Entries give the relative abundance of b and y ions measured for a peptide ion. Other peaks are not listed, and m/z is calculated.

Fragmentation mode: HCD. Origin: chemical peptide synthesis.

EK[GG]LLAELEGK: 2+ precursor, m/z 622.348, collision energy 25
#1 m/z 872.509 (100) <y8+>
#2 m/z 646.341 (89) <y6+>
#3 m/z 759.425 (77) <y7+>
#4 m/z 204.134 (39) <y2+>
#5 m/z 575.304 (37) <y5+>
#6 m/z 446.261 (33) <y4+>
#7 m/z 372.188 (30) <b2+>
#8 m/z 485.272 (21) <b3+>
#9 m/z 333.177 (20) <y3+>
#10 m/z 557.827 (13) <y9++>
#11 m/z 1040.562 (9) <b8+>
#12 m/z 598.356 (7) <b4+>
#13 m/z 669.393 (6) <b5+>
#14 m/z 798.436 (5) <b6+>
#15 m/z 147.113 (4) <y1+>
#16 m/z 911.520 (4) <b7+>
#17 m/z 1097.584 (2) <b9+>

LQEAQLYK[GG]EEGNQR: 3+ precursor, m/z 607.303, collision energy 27
#1 m/z 732.327 (100) <y6+>
#2 m/z 242.150 (81) <b2+>
#3 m/z 789.879 (76) <y12++>
#4 m/z 603.284 (60) <y5+>
#5 m/z 974.465 (58) <y7+>
#6 m/z 474.242 (54) <y4+>
#7 m/z 1137.528 (45) <y8+>
#8 m/z 487.736 (42) <y7++>
#9 m/z 569.268 (41) <y8++>
#10 m/z 725.358 (35) <y11++>
#11 m/z 625.810 (25) <y9++>
#12 m/z 570.288 (20) <b5+>
#13 m/z 442.230 (19) <b4+>
#14 m/z 1250.612 (18) <y9+>
#15 m/z 371.193 (16) <b3+>
#16 m/z 683.372 (15) <b6+>
#17 m/z 853.908 (14) <y13++>
#18 m/z 689.839 (11) <y10++>
#19 m/z 175.119 (9) <y1+>
#20 m/z 303.178 (9) <y2+>
#21 m/z 417.220 (8) <y3+>
#22 m/z 1378.671 (2) <y10+>

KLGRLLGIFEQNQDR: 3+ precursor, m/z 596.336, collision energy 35
#1 m/z 829.952 (100) <y14++>
#2 m/z 175.119 (85) <y1+>
#3 m/z 660.306 (79) <y5+>
#4 m/z 789.349 (73) <y6+>
#5 m/z 773.410 (65) <y13++>
#6 m/z 532.247 (61) <y4+>
#7 m/z 936.417 (50) <y7+>
#8 m/z 851.583 (39) <b8+>
#9 m/z 738.498 (36) <b7+>
#10 m/z 426.295 (26) <b8++>
#11 m/z 418.204 (21) <y3+>
#12 m/z 369.753 (14) <b7++>
#13 m/z 290.146 (12) <y2+>
#14 m/z 499.829 (11) <b9++>
#15 m/z 564.350 (10) <b10++>
#16 m/z 1106.522 (10) <y9+>
#17 m/z 1127.693 (8) <b10+>
#18 m/z 998.651 (7) <b9+>
#19 m/z 681.477 (6) <b6+>
#20 m/z 468.712 (5) <y7++>
#21 m/z 242.186 (4) <b2+>
#22 m/z 330.657 (4) <y5++>
#23 m/z 455.309 (4) <b4+>
#24 m/z 568.393 (3) <b5+>
#25 m/z 284.700 (2) <b5++>
#26 m/z 299.208 (2) <b3+>
#27 m/z 685.401 (2) <b12++>
#28 m/z 1049.501 (2) <y8+>
#29 m/z 266.627 (1) <y4++>
#30 m/z 341.242 (1) <b6++>

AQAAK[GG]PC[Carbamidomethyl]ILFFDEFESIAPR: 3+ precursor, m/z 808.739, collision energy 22
#1 m/z 343.209 (100) <y3+>
#2 m/z 1113.057 (87) <y18++>
#3 m/z 584.315 (83) <b5+>
#4 m/z 272.172 (80) <y2+>
#5 m/z 920.951 (77) <y15++>
#6 m/z 803.390 (70) <b13++>
#7 m/z 1063.505 (70) <y9+>
#8 m/z 200.103 (69) <b2+>
#9 m/z 1210.574 (59) <y10+>
#10 m/z 543.325 (53) <y5+>
#11 m/z 1077.538 (51) <y17++>
#12 m/z 672.367 (42) <y6+>
#13 m/z 1042.020 (41) <y16++>
#14 m/z 819.436 (40) <y7+>
#15 m/z 271.140 (33) <b3+>
#16 m/z 948.479 (30) <y8+>
#17 m/z 1077.022 (25) <b18++>
#18 m/z 1067.567 (23) <b9+>
#19 m/z 1357.642 (23) <y11+>
#20 m/z 342.177 (22) <b4+>
#21 m/z 738.869 (21) <b12++>
#22 m/z 456.293 (20) <y4+>
#23 m/z 607.821 (20) <b10++>
#24 m/z 681.368 (18) <b6+>
#25 m/z 534.287 (17) <b9++>
#26 m/z 605.791 (17) <y10++>
#27 m/z 1214.635 (17) <b10+>
#28 m/z 175.119 (13) <y1+>
#29 m/z 941.446 (12) <b15++>

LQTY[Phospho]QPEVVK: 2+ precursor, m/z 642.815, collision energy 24
#1 m/z 1043.481 (100) <y8+>
#2 m/z 242.150 (55) <b2+>
#3 m/z 571.345 (19) <y5+>
#4 m/z 586.273 (19) <y9++>
#5 m/z 942.433 (16) <y7+>
#6 m/z 522.244 (11) <y8++>
#7 m/z 246.181 (9) <y2+>
#8 m/z 343.198 (7) <b3+>
#9 m/z 699.404 (7) <y6+>
#10 m/z 147.113 (6) <y1+>
#11 m/z 714.286 (6) <b5+>
#12 m/z 345.250 (4) <y3+>
#13 m/z 1039.450 (4) <b8+>
#14 m/z 1138.518 (3) <b9+>
#15 m/z 940.381 (2) <b7+>

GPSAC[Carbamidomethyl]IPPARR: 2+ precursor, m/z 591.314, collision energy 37
#1 m/z 596.363 (100) <y5+>
#2 m/z 175.119 (77) <y1+>
#3 m/z 242.114 (27) <b3+>
#4 m/z 155.081 (26) <b2+>
#5 m/z 298.685 (19) <y5++>
#6 m/z 709.447 (16) <y6+>
#7 m/z 1007.509 (14) <b10+>
#8 m/z 313.151 (13) <b4+>
#9 m/z 562.803 (11) <y10++>
#10 m/z 869.477 (11) <y7+>
#11 m/z 470.761 (10) <y8++>
#12 m/z 473.181 (10) <b5+>
#13 m/z 499.310 (9) <y4+>
#14 m/z 1027.547 (9) <y9+>
#15 m/z 586.265 (7) <b6+>
#16 m/z 435.242 (5) <y7++>
#17 m/z 355.227 (4) <y6++>
#18 m/z 940.515 (4) <y8+>
#19 m/z 514.277 (3) <y9++>

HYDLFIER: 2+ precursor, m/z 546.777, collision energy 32
#1 m/z 955.488 (100) <y7+>
#2 m/z 792.425 (97) <y6+>
#3 m/z 677.398 (43) <y5+>
#4 m/z 301.130 (39) <b2+>
#5 m/z 175.119 (23) <y1+>
#6 m/z 564.314 (14) <y4+>
#7 m/z 529.241 (10) <b4+>
#8 m/z 416.156 (8) <b3+>
#9 m/z 676.309 (8) <b5+>

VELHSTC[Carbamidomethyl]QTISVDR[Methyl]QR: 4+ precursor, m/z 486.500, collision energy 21
#1 m/z 615.307 (100) <y15+++>
#2 m/z 572.293 (99) <y14+++>
#3 m/z 494.780 (73) <y8++>
#4 m/z 558.810 (43) <y9++>
#5 m/z 444.257 (42) <y7++>
#6 m/z 229.118 (20) <b2+>
#7 m/z 387.714 (16) <y6++>
#8 m/z 534.599 (14) <y13+++>
#9 m/z 566.293 (13) <b5+>
#10 m/z 478.219 (12) <b8++>
#11 m/z 638.825 (12) <y10++>
#12 m/z 732.865 (11) <y12++>
#13 m/z 426.219 (10) <y10+++>
#14 m/z 528.743 (9) <b9++>
#15 m/z 827.372 (7) <b7+>
#16 m/z 689.349 (6) <y11++>
#17 m/z 372.876 (3) <y9+++>
#18 m/z 414.189 (3) <b7++>
#19 m/z 479.261 (2) <b4+>
#20 m/z 488.912 (2) <y12+++>

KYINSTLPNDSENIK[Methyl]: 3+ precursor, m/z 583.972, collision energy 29
#1 m/z 465.730 (100) <y8++>
#2 m/z 930.453 (67) <y8+>
#3 m/z 820.456 (33) <b7+>
#4 m/z 833.400 (31) <y7+>
#5 m/z 707.372 (26) <b6+>
#6 m/z 719.357 (22) <y6+>
#7 m/z 604.330 (18) <y5+>
#8 m/z 388.255 (6) <y3+>
#9 m/z 606.325 (5) <b5+>
#10 m/z 161.128 (4) <y1+>
#11 m/z 405.250 (4) <b3+>
#12 m/z 517.298 (4) <y4+>
#13 m/z 519.293 (4) <b4+>
#14 m/z 522.272 (4) <y9++>
#15 m/z 274.213 (2) <y2+>
#16 m/z 1043.537 (2) <y9+>